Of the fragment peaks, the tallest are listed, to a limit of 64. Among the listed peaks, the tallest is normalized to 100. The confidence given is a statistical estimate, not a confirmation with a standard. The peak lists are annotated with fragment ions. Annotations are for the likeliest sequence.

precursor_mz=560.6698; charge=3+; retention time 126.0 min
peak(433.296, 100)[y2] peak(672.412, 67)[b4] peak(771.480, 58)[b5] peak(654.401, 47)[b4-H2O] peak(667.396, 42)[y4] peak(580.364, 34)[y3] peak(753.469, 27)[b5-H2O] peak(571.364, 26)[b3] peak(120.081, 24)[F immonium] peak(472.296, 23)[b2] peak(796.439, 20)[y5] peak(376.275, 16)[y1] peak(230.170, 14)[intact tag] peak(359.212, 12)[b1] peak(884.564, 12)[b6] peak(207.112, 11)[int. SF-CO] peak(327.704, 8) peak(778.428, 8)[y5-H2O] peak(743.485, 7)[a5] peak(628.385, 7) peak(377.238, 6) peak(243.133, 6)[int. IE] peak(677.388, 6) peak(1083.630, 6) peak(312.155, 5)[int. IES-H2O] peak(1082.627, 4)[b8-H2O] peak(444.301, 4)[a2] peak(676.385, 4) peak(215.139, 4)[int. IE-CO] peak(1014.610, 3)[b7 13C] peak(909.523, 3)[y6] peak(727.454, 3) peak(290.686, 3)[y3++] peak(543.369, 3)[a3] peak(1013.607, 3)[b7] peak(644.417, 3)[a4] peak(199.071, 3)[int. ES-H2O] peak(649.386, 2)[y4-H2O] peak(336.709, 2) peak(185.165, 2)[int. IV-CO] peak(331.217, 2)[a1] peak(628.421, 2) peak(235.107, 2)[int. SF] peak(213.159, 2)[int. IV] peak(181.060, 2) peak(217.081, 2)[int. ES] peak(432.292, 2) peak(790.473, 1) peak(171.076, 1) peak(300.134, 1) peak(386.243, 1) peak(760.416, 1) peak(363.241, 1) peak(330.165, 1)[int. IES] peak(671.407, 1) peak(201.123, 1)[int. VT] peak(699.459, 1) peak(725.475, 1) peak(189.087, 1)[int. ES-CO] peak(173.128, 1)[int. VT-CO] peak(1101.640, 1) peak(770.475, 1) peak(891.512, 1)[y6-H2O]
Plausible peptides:
1) [TMT6plex]-EIVTVIESFGK[TMT6plex] | 99%
Modifications: a TMT 6/10/11-plex tag on the N-terminus and a TMT 6/10/11-plex tag on K11
Bond coverage: 10 of 10
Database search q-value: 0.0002
Species: Drosophila melanogaster
Measured neutral mass: 1678.988 Da
Residues the ladder does not order: none

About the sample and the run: Sample origin: Drosophila melanogaster. Proteins were digested with trypsin. Spectra were recorded on Orbitrap Fusion using HCD fragmentation.